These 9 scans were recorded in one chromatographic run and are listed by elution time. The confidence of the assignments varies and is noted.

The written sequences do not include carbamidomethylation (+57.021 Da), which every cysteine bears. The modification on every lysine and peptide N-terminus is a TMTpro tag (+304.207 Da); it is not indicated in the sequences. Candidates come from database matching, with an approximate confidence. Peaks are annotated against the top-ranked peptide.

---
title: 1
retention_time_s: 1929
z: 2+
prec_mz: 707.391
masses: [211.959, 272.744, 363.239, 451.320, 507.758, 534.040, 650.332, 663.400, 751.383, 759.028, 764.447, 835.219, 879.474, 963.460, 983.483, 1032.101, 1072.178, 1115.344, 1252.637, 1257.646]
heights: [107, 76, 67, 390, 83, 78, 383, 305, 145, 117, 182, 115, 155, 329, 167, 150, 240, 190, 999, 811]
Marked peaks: 451.320 is y1 +K, 663.400 is y3 +PD, 764.447 is y4 +T, 879.474 is y5 +D, 650.332 is b3 +TED, 751.383 is b4 +T, 963.460 is b6 +PD
Candidate: TEDTPDK
Confidence: almost certain, 98%
Monoisotopic mass: 1412.7644 Da | Backbone bonds with an ion: 4 of 6 | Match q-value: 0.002 | Protein match: Nuclear pore complex protein Nup50 (NUP50, Q9UKX7)

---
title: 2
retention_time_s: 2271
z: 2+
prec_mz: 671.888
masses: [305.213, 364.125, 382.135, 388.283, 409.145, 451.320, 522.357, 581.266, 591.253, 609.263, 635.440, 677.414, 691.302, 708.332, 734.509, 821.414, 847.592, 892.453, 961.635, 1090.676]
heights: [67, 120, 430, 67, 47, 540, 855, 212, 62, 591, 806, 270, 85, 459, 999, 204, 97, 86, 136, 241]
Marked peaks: -
Candidate: none found

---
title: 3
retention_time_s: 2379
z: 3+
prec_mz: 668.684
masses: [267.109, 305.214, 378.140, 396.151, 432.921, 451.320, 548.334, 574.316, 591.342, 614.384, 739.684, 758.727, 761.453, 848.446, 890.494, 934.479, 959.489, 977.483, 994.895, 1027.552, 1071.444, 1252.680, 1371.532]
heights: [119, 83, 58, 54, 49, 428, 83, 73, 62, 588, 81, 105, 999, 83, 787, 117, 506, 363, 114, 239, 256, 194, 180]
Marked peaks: -
Candidate: unknown

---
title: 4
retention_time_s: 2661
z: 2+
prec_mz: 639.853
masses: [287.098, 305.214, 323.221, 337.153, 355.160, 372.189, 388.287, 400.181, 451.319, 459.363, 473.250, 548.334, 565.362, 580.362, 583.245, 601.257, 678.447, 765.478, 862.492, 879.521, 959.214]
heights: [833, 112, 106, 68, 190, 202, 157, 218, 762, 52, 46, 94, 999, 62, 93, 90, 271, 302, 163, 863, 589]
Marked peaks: -
Candidate: unassigned

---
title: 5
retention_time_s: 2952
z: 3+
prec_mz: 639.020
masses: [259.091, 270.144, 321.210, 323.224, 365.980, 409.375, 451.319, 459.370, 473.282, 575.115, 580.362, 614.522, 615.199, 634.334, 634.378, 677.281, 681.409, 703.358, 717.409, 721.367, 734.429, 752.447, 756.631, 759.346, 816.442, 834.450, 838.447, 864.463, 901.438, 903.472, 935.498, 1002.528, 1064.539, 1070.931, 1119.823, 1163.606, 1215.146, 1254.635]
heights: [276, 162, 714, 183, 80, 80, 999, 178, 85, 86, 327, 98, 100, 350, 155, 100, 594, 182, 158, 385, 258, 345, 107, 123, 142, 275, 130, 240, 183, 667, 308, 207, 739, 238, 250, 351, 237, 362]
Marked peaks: 451.319 is y1 +K, 580.362 is y2 +E, 681.409 is y3 +T, 752.447 is y4 +A, 634.378 is b3 +ESL, 864.463 is b5 +TE, 935.498 is b6 +A, 1064.539 is b7 +E, 1163.606 is b8 +V, 734.429 is y4-18, 717.409 is b4-18
Candidate: ESLTEAEVATEK
Confidence: almost certain, 99%
Monoisotopic mass: 1914.0443 Da | Backbone bonds with an ion: 8 of 11 | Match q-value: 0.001 | Protein match: DNA ligase 1 (LIG1, P18858)

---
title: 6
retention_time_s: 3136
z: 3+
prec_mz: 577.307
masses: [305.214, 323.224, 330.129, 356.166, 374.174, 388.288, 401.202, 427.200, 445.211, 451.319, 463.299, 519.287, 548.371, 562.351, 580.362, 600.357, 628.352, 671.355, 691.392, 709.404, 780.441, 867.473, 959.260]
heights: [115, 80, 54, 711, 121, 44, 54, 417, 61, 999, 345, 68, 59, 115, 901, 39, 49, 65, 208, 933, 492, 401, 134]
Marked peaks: -
Candidate: no reliable match

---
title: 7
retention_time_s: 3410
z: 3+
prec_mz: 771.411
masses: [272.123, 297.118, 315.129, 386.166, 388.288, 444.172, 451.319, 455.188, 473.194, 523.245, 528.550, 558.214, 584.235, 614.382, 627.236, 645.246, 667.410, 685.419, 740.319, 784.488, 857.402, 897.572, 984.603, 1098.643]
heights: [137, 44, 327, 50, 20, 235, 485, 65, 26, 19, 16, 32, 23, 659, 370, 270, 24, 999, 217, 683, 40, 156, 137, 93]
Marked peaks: -
Candidate: none found

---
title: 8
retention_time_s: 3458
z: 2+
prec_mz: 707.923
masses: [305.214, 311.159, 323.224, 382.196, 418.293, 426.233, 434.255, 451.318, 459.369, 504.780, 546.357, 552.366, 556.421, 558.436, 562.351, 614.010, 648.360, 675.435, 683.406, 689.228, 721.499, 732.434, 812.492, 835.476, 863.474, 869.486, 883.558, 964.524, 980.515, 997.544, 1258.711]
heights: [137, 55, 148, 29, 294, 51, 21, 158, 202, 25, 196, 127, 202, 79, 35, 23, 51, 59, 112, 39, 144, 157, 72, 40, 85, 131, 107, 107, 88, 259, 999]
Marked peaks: 451.318 is y1 +K, 552.366 is y2 +T, 869.486 is y5 +ETS, 997.544 is y6 +Q, 418.293 is b1 +I, 546.357 is b2 +Q, 863.474 is b5 +ETS, 964.524 is b6 +T, 980.515 is y6-17, 835.476 is a5, 305.214 is tag ion
Candidate: IQETSTK
Confidence: less likely, 15%
Next best: IEQTSTK [less likely, 15%]; LQGSHHK [less likely, 5%]

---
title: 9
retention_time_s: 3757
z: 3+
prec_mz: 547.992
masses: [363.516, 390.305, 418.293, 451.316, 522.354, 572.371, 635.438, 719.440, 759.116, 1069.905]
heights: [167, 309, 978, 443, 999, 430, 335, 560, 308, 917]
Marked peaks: 451.316 is y1 +K, 522.354 is y2 +A, 635.438 is y3 +L, 418.293 is b1 +I, 572.371 is b3 +PG, 719.440 is b4 +F, 390.305 is a1
Candidate: IPGFQCLAK
Confidence: highly likely, 95%
Monoisotopic mass: 1640.9569 Da | Backbone bonds with an ion: 6 of 8 | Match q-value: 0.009 | Protein match: Serine hydrolase RBBP9 (RBBP9, O75884)

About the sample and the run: organism=Homo sapiens. The study asks how cancer-associated fibroblasts make EML4-ALK-driven non-small cell lung cancer cells resistant to ALK kinase inhibitors. Cell-type-specific labelling with amino acid precursors (CTAP) was combined with TMTpro 16-plex expression proteomics to compare cancer cells in monoculture and in coculture with fibroblasts, treated with vehicle (DMSO) or an ALK inhibitor, with 4 replicates each. All runs here are high-pH fractions of one multiplexed pool. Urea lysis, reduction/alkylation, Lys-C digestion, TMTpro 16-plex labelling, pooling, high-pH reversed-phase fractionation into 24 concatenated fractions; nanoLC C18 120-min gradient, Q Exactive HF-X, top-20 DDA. Experimental condition: run type: fraction series; extract: whole proteome (no phospho-enrichment); tmt channels: vehicle (DMSO) or ALK inhibitor (AL1), monoculture or coculture with fibroblasts, 4 replicates each; fraction: 05.